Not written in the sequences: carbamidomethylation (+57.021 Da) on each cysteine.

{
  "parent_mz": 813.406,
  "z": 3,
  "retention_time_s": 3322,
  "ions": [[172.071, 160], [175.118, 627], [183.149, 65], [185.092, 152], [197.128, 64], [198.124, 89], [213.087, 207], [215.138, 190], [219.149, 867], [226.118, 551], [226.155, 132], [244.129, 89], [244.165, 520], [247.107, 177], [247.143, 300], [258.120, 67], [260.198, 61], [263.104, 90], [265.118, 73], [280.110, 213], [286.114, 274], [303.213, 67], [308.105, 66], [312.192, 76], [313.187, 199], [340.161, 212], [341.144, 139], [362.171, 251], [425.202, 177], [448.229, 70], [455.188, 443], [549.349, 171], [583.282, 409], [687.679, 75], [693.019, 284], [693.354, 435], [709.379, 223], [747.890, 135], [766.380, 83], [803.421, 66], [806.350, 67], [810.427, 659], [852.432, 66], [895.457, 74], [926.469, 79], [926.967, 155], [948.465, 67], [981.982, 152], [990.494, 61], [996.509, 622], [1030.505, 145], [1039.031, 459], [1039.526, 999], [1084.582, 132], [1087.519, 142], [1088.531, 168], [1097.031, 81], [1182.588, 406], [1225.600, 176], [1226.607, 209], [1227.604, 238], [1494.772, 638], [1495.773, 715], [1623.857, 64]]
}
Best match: VFDPQNDKPSKWWTCFVKR
Estimated probability: 99%
PTMs: only the fixed ones | Formula: C113H164N30O29S | Calculated monoisotopic mass: 2437.2001 Da | Cleavages seen: 12 of 18 | Order not fixed by the main ion series: V1-F2, N6-K8, P9-K11, F16-V17
Ion assignments: y1 (175.118); int PS (185.092); int PQ-CO (198.124); int DP (213.087); a2 (219.149); int PQ (226.118); int KP (226.155); int DK (244.129); b2 (247.143); int FD (263.104); int CF-CO (280.110); y2 (303.213); int CF (308.105); int KPS (313.187); int PQN (340.161); int DPQ (341.144); b3 (362.171); int DPQN (455.188); y4 (549.349); y8-NH3++ (583.282); y16+++ (693.019); y16+++ M+1 (693.354); y5 (709.379); y11++ (747.890); y12-NH3++ (803.421); y6 (810.427); y14++ (926.469); y14++ M+1 (926.967); y15-NH3++ (981.982); y15++ (990.494); y7 (996.509); y16-NH3++ (1030.505); y16++ (1039.031); y16++ M+1 (1039.526); y8 (1182.588); y11 (1494.772); y11 M+1 (1495.773)

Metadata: Taxonomy: Homo sapiens. Conditions of this sample: clinical group: rheumatoid arthritis; material: CD8+ T cells; method: LC-MS/MS Q Exactive. Proteolysis: trypsin. Fragmentation used: HCD.